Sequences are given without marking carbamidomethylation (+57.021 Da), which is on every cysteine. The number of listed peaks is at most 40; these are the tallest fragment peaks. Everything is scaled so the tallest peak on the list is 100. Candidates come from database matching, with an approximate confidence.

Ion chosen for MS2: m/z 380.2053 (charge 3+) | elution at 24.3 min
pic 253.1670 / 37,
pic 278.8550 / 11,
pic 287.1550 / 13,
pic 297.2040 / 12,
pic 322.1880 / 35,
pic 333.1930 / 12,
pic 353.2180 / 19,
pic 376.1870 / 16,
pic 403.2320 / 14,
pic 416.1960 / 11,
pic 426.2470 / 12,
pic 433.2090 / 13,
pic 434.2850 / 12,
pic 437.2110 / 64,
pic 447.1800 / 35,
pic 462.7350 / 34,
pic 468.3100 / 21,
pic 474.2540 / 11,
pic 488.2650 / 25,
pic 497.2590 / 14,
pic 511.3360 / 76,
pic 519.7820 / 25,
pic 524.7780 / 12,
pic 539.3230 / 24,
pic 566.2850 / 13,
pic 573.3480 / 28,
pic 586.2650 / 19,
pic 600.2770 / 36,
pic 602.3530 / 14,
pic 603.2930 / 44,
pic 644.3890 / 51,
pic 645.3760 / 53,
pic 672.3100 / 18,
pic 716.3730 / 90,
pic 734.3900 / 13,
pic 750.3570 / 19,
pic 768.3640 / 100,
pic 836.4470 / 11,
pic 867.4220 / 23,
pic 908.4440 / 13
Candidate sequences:
1. TLRPAYDFR: secure
Molecular formula: C52H79N15O14; Monoisotopic mass: 1137.5931 Da; Precursor mass error: +0.9 ppm; Matched intensity: 35%; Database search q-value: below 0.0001; Protein: Iron complex outermembrane recepter protein (SAMN05444388_105210, A0A1M5P2F0); Protein positions: 364-372; Organism: Flavobacterium johnsoniae; Measured neutral mass: 1137.594 Da
Peak identities:
* 322.19 = y2
* 437.21 = y3
* 600.28 = y4
* 768.36 = y6
* 462.74 = y7++
* 539.32 = b5
* 750.36 = y6-H2O
* 511.34 = a5

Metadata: The material is from Flavobacterium johnsoniae. The protein sample was treated with trypsin for digestion. Measurements were performed with timsTOF Pro as the instrument.